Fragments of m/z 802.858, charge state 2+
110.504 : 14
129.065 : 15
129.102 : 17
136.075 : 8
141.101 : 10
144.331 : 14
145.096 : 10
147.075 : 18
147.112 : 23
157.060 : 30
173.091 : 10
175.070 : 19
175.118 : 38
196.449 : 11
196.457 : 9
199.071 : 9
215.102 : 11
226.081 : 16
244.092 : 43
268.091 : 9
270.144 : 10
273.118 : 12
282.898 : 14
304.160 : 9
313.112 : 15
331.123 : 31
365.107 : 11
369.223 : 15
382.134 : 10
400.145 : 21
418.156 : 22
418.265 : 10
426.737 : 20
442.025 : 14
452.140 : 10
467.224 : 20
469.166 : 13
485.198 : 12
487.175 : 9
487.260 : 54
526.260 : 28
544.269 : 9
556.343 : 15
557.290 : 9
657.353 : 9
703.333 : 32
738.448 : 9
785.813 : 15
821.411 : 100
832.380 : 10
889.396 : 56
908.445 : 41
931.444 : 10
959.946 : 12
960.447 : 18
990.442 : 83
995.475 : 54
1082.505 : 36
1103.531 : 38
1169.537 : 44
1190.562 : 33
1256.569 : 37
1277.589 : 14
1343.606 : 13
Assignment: SSSSSSSSSPSGLYER - very high, 99%
Modified residues: none
Formula: C63H101N19O30
Calculated mass: 1603.6962 Da
Intensity explained: 41%
Backbone bonds with an ion: 11 of 15
Protein's organism: Sparus aurata
Observed mass: 1603.701 Da
Cleavage: one end was not made by the enzyme
Order not shown by the fragments: P10-L13
Peaks accounted for: 136.075 imm. Y, 147.075 a2, 157.060 b2-H2O, 175.070 b2, 175.118 y1, 244.092 b3-H2O, 304.160 y2, 331.123 b4-H2O, 418.156 b5-H2O, 467.224 y3, 821.411 y7, 908.445 y8, 995.475 y9, 1082.505 y10, 1169.537 y11, 1256.569 y12, 1343.606 y13

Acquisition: Sample: Sparus aurata. Conditions of this sample: material: skin mucus; treatment: hypoxia. The proteins underwent trypsin digestion. Acquired on Q Exactive.